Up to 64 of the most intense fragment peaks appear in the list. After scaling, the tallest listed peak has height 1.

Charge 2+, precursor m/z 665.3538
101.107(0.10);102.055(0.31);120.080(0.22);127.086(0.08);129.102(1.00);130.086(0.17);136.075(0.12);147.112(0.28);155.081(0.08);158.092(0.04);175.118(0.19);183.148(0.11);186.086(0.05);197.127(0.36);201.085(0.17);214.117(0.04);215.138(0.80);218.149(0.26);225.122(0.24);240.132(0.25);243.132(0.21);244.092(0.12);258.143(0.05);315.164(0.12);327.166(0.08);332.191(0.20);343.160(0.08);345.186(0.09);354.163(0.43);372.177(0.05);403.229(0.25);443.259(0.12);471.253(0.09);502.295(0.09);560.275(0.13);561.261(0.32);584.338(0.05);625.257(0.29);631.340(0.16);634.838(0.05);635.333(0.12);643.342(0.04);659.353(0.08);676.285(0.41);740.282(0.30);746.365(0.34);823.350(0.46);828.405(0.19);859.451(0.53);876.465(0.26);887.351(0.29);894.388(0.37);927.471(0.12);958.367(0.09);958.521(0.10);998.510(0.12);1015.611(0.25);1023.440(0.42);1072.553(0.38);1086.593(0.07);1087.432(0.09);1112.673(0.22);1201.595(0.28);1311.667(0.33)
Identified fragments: y1 +K 147.112; y2 +A 218.149; y3 +N 332.191; y4 +A 403.229; y5 +V 502.295; y6 +E 631.340; y7 +D 746.365; y8 +L 859.451; y9 +V 958.521; y10 +N 1072.553; y11 +E 1201.595; b2 +KE 258.143; b4 +NV 471.253; b5 +L 584.338; b7 +DE 828.405; b8 +V 927.471; b9 +A 998.510; y1-H2O 129.102; y1-NH3 130.086; y3-NH3 315.164; b2-H2O 240.132; a1 101.107; a4 443.259; internal ENV 343.160; E immonium 102.055
Peptide: KENVLDEVANAK
Match confidence: high, 99%
Calculated mass: 1328.6936 Da | Mass error: -0.4 ppm | Bond coverage: 11 of 11 | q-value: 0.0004 | From protein: Sterile alpha motif domain-containing protein 9-like (SAMD9L, Q8IVG5) | Protein's organism: Homo sapiens

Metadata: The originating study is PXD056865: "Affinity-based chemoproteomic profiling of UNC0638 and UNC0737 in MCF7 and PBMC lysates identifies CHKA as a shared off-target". Sample source (organism): Homo sapiens. Sample details: strain: peripheral blood mononuclear cells; material: whole cell lysate; extract: affinity pull-down on immobilised UNC0965 (biotinylated UNC0638). The sample was digested using trypsin. Source instrument: Q Exactive. These are deconvoluted peaks, so an ion of higher charge, the precursor included, can appear at its 1+ m/z.